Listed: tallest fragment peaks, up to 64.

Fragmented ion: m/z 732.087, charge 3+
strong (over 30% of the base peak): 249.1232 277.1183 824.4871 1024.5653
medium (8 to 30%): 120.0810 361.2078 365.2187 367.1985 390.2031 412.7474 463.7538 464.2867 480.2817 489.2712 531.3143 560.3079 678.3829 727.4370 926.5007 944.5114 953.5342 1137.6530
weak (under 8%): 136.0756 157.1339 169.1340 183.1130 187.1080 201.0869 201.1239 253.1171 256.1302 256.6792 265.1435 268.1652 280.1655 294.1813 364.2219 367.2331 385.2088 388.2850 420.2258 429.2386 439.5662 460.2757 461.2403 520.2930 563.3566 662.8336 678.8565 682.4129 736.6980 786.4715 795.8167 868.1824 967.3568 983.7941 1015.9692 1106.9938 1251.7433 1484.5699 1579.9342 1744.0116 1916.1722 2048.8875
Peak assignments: y3 = 361.2078, y4 = 460.2757, y5 = 531.3143, y7 = 727.4370, y7++ = 364.2219, y8 = 824.4871, y8++ = 412.7474, y9 = 953.5342, y10 = 1024.5653, y11 = 1137.6530, b2 = 277.1183, b3 = 390.2031, b4 = 489.2712, b5 = 560.3079, b9 = 944.5114, b9-H2O = 926.5007, a2 = 249.1232, int SL-H2O = 183.1130, int AE = 201.0869, int SL = 201.1239, int APS = 256.1302, int VAP = 268.1652, int PPV = 294.1813, int PPVA = 365.2187, int PVAV = 367.2331, int PSLS = 385.2088, int PPVAV = 464.2867, int PPVAVV = 563.3566, imm. F = 120.0810
Best match: FEIVAPSLSILAEPPVAVVDK 99%
Chemical formula: C103H168N22O30
Calculated mass: 2193.2297 Da
Share of listed intensity explained: 71%
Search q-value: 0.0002
From protein: ABC transporter permease (THSYN_05020, A0A2K8U494)
Measured neutral mass: 2193.239 Da

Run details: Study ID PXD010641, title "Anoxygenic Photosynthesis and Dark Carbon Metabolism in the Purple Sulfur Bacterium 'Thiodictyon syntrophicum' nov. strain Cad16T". The sample comes from Candidatus Thiodictyon syntrophicum str. Cad16. Experimental condition: strain: Cad16T; genome: GCA_002813775.1; material: cells from in situ dialysis bag culture; medium: autotrophic Pfennig's medium II; setting: Lake Cadagno chemocline, in situ. Digestion of the proteins employed trypsin. The fragmentation method was HCD, and the measurements were made on Q Exactive.